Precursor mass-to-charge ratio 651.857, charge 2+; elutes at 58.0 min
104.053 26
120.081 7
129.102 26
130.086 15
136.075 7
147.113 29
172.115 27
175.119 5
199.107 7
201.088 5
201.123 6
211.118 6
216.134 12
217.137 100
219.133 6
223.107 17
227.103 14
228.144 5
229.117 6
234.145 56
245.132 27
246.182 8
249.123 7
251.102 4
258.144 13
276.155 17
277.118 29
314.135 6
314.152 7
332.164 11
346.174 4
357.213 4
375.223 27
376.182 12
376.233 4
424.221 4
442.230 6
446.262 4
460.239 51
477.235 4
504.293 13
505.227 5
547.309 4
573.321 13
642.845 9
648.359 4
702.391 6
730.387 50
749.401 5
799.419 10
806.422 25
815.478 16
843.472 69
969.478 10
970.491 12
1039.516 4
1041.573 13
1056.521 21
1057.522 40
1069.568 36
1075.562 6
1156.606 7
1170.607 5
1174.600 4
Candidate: ARLYPELPESK
P(correct): 99%
Intensity explained: 46% | Bonds covered: 6 of 10 | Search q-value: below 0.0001 | Protein: Coproheme decarboxylase (chdC, A0ABN3ZEB8) | Precursor neutral mass: 1301.699 Da | Order not shown by the fragments: A1-R2, L3-Y4, P5-E6, P8-E9
Fragment matches:
m/z 147.113: y1
m/z 234.145: y2
m/z 460.239: y4
m/z 573.321: y5
m/z 799.419: y7
m/z 1075.562: y9
m/z 228.144: b2
m/z 504.293: b4
m/z 730.387: b6
m/z 843.472: b7
m/z 1069.568: b9
m/z 1156.606: b10
m/z 129.102: y1-H2O
m/z 130.086: y1-NH3
m/z 216.134: y2-H2O
m/z 442.230: y4-H2O
m/z 211.118: b2-NH3
m/z 702.391: a6
m/z 815.478: a7
m/z 1041.573: a9
m/z 642.845: p-H2O^2
m/z 314.135: int. PES
m/z 136.075: immonium Y
Probably co-isolated: MLSYGTTTAEVK, charge 2, m/z 650.83; its peaks: b2 245.132, y2 246.182, b3 332.164, y3 375.223, y4 446.262, y5 547.309, y6 648.359, y7 749.401, y8 806.422, y10 1056.521

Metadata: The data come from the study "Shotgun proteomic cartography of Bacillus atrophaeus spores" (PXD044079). The biological source of the sample is Bacillus atrophaeus ATCC 9372. Recorded for this sample: strain: ATCC 9372; material: spores; extract: SDS-PAGE single band, trypsin digest. Proteolytic enzyme: trypsin. MS used: Q Exactive HF.